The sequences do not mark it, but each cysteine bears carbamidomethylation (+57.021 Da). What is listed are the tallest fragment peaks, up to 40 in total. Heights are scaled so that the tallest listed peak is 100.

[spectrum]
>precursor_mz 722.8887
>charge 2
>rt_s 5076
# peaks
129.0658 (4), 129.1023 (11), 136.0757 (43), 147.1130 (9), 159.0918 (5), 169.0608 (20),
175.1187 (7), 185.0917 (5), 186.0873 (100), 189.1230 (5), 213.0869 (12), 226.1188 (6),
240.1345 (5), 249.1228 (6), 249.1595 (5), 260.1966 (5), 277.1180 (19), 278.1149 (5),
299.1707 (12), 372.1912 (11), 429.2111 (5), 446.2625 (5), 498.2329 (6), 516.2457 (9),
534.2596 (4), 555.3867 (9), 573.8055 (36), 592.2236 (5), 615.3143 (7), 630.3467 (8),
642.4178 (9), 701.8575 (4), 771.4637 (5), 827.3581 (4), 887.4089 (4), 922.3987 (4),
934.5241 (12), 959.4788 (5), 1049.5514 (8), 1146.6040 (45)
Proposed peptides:
1) GQLPDYESPVVLK [0.99]
Chemical formula: C66H105N15O21 | Precursor error: +1.3 ppm | Intensity explained: 72% | Cleavages seen: 9 of 12 | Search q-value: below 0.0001 | Order not shown by the fragments: G1-Q2, P9-V11
Peak identities: y1 (147.1130), y2 (260.1966), y5 (555.3867), y6 (642.4178), y7 (771.4637), y8 (934.5241), y9 (1049.5514), y10 (1146.6040), y10 2+ (573.8055), y11 2+ (630.3467), b2 (186.0873), b3 (299.1707), y1-H2O (129.1023), b2-NH3 (169.0608), SP internal (185.0917), PD internal (213.0869), PDYES internal (592.2236), imm. Y (136.0757)

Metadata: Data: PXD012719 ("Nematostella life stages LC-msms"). The sample was prepared from Nematostella vectensis. Cleavage enzyme: trypsin. Spectra from Q Exactive, fragmentation method HCD.